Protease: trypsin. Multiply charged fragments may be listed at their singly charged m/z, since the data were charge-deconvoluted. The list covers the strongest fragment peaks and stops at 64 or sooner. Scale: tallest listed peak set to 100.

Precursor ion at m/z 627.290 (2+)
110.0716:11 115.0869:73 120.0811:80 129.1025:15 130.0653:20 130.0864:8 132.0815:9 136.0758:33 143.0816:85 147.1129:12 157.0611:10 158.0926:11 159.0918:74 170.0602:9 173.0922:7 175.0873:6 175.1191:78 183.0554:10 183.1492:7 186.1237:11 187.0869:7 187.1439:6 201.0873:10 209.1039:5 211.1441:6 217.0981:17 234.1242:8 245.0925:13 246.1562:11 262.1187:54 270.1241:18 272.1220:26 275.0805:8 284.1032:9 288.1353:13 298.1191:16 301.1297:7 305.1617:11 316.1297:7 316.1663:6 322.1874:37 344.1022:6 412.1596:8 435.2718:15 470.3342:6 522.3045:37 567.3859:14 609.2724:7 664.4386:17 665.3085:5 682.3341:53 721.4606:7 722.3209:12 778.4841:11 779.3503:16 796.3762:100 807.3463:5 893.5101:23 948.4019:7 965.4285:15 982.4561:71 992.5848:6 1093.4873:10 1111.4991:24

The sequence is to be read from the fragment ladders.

A neutral mass of 1252.565 Da follows from the precursor at m/z 627.290 with charge 2+.

y series, read from the C-terminus, beginning at water plus a proton (19.018):
y1 175.1191: +156.1013 = R
y2 322.1874: +147.0683 = F
y3 435.2718: +113.0844 = L/I
y4 522.3045: +87.0327 = S
y5 682.3341: +160.0296 = C(+57.02)
y6 796.3762: +114.0421 = N
y7 982.4561: +186.0799 = W
y8 1111.4991: +129.0430 = E
What is left from the last y ion to MH+: 142.07 = possibly A + A

The b series is read from the N-terminus and starts from a proton (1.007):
b2 143.0816: +142.0743 = possibly A + A
b3 272.1220: +129.0404 = E

Result: <gap 142.0743>EWNC(cam)SLFR, incomplete where a mass is shown. Any L could be I.

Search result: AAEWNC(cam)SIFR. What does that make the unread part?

- AA: calculated 142.074, observed 142.0743
Peptide mass: 1252.566 Da (calculated).

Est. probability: 0.99
Peak assignments: 115.09 [a(2)], 120.08 [imm. F], 143.08 [b(2)], 158.09 [y(1)-17], 159.09 [imm. W], 173.09 [internal-AE-28], 175.12 [y(1)], 201.09 [internal-AE], 272.12 [b(3)], 275.08 [internal-NC(cam)], 288.14 [internal-EW-28], 298.12 [internal-EW-18], 301.13 [internal-WN], 305.16 [y(2)-17], 316.13 [internal-EW], 322.19 [y(2)], 435.27 [y(3)], 522.30 [y(4)], 665.31 [y(5)-17], 682.33 [y(5)], 779.35 [y(6)-17], 796.38 [y(6)], 965.43 [y(7)-17], 982.46 [y(7)], 1093.49 [y(8)-18], 1111.50 [y(8)]